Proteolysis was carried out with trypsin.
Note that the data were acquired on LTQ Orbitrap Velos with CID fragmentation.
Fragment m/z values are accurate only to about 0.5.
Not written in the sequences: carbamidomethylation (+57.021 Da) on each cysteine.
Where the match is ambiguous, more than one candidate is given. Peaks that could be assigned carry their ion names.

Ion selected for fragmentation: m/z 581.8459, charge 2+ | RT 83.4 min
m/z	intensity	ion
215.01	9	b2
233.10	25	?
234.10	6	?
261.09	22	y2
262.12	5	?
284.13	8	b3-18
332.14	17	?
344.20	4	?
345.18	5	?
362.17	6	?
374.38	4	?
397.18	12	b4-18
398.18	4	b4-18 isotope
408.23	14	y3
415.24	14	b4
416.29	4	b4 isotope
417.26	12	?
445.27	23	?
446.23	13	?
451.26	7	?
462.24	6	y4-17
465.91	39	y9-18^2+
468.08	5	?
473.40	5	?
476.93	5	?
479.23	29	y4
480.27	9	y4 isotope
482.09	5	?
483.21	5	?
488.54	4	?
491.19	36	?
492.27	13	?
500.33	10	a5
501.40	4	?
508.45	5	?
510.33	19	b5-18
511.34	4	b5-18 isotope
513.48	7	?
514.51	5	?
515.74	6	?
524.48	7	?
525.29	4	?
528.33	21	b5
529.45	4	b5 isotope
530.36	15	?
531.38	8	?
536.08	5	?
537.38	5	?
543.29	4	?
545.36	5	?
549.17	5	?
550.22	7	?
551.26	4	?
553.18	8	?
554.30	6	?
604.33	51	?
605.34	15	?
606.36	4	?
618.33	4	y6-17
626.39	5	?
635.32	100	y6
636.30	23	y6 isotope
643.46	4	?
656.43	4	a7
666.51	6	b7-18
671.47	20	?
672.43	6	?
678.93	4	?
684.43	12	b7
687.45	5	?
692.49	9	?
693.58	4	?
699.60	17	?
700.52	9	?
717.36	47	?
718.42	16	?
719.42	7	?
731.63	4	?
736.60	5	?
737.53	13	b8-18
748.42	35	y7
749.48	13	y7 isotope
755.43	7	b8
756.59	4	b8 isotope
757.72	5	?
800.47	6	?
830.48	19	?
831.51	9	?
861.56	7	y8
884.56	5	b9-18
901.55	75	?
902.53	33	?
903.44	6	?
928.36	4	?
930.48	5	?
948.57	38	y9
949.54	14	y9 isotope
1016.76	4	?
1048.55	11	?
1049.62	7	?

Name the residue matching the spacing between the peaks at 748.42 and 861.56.
Difference 113.14, in line with leucine or isoleucine (L/I) (residue mass 113.08).

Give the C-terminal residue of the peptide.
K (lysine).

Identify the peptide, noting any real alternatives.
  ITSLLGVAFNK: 0.99